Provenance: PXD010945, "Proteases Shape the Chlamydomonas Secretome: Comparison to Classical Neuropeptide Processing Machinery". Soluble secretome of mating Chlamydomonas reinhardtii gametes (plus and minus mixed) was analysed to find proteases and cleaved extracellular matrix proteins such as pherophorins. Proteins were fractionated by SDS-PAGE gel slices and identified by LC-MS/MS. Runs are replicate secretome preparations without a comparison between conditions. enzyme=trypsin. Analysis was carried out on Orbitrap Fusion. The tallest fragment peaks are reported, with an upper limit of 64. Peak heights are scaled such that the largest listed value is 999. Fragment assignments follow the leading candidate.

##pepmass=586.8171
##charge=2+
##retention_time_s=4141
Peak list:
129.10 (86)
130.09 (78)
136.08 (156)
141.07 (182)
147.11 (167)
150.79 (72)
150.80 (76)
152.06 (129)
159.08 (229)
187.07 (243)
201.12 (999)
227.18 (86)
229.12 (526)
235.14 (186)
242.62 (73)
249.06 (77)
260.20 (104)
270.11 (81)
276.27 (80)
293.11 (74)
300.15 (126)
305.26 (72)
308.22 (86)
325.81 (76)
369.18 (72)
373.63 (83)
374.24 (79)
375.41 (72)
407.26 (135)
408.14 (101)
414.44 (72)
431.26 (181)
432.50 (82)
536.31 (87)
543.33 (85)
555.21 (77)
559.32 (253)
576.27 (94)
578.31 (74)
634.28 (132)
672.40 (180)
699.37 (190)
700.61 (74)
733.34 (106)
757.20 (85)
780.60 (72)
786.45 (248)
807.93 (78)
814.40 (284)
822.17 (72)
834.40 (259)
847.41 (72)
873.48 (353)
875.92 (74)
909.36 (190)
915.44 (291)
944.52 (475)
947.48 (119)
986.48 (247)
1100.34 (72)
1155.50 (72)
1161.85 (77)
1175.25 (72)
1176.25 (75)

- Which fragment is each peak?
  y1-H2O = 129.10 | y1-NH3 = 130.09 | internal-AS-H2O = 141.07 | y1 = 147.11 | internal-AS = 159.08 | a2 = 201.12 | b2 = 229.12 | y2 = 260.20 | b3 = 300.15 | b4-H2O = 369.18 | y3 = 374.24 | y4 = 431.26 | y5 = 559.32 | y6 = 672.40 | y7 = 786.45 | y8 = 873.48 | y9 = 944.52

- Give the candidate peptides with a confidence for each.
  DLASNIQGNLK
Confidence: secure, 99%

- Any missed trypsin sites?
  No missed cleavages.